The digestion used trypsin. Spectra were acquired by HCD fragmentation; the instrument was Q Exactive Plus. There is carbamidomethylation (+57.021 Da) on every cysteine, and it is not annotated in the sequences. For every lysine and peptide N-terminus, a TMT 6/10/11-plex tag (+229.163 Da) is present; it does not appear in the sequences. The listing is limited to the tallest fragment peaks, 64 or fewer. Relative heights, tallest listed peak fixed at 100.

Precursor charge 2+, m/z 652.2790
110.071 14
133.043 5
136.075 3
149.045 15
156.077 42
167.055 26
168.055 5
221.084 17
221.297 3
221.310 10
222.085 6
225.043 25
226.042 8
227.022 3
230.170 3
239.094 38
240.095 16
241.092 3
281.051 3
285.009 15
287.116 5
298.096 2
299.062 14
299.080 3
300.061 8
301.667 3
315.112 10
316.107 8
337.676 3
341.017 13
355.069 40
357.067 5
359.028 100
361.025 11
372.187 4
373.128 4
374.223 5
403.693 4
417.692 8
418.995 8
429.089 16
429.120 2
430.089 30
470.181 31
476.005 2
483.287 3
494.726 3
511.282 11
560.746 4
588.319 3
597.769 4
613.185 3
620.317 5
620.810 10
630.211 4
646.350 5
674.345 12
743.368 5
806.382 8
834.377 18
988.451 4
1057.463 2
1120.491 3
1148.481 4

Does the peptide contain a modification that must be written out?
None.

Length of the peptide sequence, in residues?
9 amino acid residues.

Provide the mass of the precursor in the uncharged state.
It is 1302.543 Da, since (m/z − 1.00728) × 2 gives that value.

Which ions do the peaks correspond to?
y1 +H 156.077, y2 +C 316.107, y3 +G 373.128, y4 +P 470.181, y5 +C 630.211, b2 +GS 374.223, b3 +H 511.282, b4 +Y 674.345, b4^2+ 337.676, b5 +C 834.377, b5^2+ 417.692, b7 +PG 988.451, b7^2+ 494.726, b8 +C 1148.481, y2-H2O 298.096, a3 483.287, a4 646.350, a5 806.382, a8 1120.491, int. CPG 315.112, immonium H 110.071, immonium C(cam) 133.043, immonium Y 136.075, cleaved tag 230.170

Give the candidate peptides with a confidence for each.
GSHYCPGCH
Assignment confidence: 99%

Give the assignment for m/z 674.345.
The ion at m/z 674.345 is b4, corresponding to the first 4 residues (GSHY), charge 1+.